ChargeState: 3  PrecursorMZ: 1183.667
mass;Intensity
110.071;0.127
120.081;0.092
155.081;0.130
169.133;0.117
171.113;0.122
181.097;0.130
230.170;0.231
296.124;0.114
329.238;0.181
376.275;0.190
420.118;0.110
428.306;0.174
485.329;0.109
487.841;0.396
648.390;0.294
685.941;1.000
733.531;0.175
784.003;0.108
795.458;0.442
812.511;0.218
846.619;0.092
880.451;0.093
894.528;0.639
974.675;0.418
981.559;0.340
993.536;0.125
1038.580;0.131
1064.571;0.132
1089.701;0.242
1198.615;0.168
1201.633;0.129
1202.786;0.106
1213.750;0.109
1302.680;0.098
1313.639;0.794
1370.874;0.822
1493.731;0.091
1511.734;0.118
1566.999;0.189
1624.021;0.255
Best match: (tmt)-VVGYFVSGC(cam)DPTIMGIGPVPAIN(deam)GALK(tmt)K(tmt)
Estimated probability: 0.99
Also possible: none
Modified residues: a TMT 6/10/11-plex tag on the N-terminus, carbamidomethylation on C9, deamidation on N23, a TMT 6/10/11-plex tag on K27 and a TMT 6/10/11-plex tag on K28; Molecular formula: C154[13C]12H269N34[15N]3O43S2; Intensity explained: 88%; Bond coverage: 20 of 27; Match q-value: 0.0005; Species: Mus musculus
Ions assigned: 685.941 y9++ | 1370.874 y9 | 1313.639 b10 | 894.528 b6 | 795.458 b5 | 974.675 y5 | 487.841 y5++ | 981.559 b7 | 648.390 b4 | 1624.021 y12 | 1089.701 y6 | 230.170 cleaved tag | 812.511 y12++ | 376.275 y1 | 1566.999 y11 | 329.238 b1 | 733.531 y2 | 428.306 b2 | 1198.615 b9 | 1038.580 b8 | 155.081 GP internal | 171.113 GI internal | 1511.734 b12 | 420.118 SGC(cam)D internal | 485.329 b3 | 784.003 y11++ | 1202.786 y7 | 120.081 imm. F | 846.619 y3 | 1493.731 b12-H2O

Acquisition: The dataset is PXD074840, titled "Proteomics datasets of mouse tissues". The sample was sourced from Mus musculus. Tissue lysis in RIPA, acetone precipitation, trypsin digestion, TMT11plex labelling, ZIC-HILIC glycopeptide enrichment; Vanquish Neo nanoLC, Orbitrap Exploris 240, DDA stepped HCD. Sample conditions: strain: C57BL/6N; sex: male and female mixed in TMT set. The digest was prepared with trypsin. The instrument in this experiment was Orbitrap Exploris 240; ions were fragmented by HCD.